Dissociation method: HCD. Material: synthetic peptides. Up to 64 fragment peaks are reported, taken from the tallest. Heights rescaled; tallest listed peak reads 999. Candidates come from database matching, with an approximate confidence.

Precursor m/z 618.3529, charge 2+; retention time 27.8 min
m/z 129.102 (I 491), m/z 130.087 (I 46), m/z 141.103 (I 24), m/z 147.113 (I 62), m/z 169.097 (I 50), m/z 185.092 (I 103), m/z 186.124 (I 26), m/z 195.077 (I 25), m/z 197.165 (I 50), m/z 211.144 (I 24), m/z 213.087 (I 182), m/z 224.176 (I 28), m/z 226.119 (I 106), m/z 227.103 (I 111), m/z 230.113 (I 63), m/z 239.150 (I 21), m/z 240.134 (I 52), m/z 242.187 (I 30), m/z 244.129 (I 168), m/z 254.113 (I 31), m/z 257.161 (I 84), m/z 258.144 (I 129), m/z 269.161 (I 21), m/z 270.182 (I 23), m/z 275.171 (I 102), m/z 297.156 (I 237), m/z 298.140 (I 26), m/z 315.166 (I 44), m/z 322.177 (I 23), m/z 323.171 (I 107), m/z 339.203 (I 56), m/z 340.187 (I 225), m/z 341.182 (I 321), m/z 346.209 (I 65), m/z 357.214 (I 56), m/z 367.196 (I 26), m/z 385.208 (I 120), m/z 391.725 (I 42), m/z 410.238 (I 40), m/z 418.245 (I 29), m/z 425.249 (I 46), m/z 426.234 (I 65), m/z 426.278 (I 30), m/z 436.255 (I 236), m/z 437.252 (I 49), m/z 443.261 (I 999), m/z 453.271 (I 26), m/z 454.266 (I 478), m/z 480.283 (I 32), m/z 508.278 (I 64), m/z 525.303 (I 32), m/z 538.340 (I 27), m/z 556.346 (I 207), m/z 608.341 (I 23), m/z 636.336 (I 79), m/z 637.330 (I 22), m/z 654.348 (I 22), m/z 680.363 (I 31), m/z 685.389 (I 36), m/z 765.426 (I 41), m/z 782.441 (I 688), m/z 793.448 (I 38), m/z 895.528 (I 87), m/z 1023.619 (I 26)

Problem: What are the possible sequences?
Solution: PDKLPELPAQK (prob. 99%)

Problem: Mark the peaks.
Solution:
- y1-H2O, 129.10
- y1-NH3, 130.09
- internal-PA-CO, 141.10
- y1, 147.11
- internal-PA, 169.10
- a2, 185.09
- b2-H2O, 195.08
- internal-LP, 211.14
- b2, 213.09
- internal-PE, 227.10
- internal-KL, 242.19
- internal-DK, 244.13
- y2-H2O, 257.16
- y2-NH3, 258.14
- y2, 275.17
- internal-PAQ, 297.16
- internal-LPE-H2O, 322.18
- b3-H2O, 323.17
- internal-LPE, 340.19
- b3, 341.18
- y3, 346.21
- internal-DKL, 357.21
- y7²⁺, 391.73
- internal-LPAQ, 410.24
- y4-H2O, 425.25
- y4-NH3, 426.23
- b4-H2O, 436.26
- y4, 443.26
- internal-LPEL, 453.27
- b4, 454.27
- internal-PELPA, 508.28
- y5, 556.35
- internal-PELPAQ, 636.34
- b6, 680.36
- y6, 685.39
- y7, 782.44
- b7, 793.45
- y8, 895.53
- y9, 1023.62

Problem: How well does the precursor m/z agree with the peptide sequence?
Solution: -0.7 ppm, based on a calculated m/z of 618.3533.

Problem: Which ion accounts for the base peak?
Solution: The ion at m/z 443.261 is y4, corresponding to the last 4 residues (PAQK), charge 1+.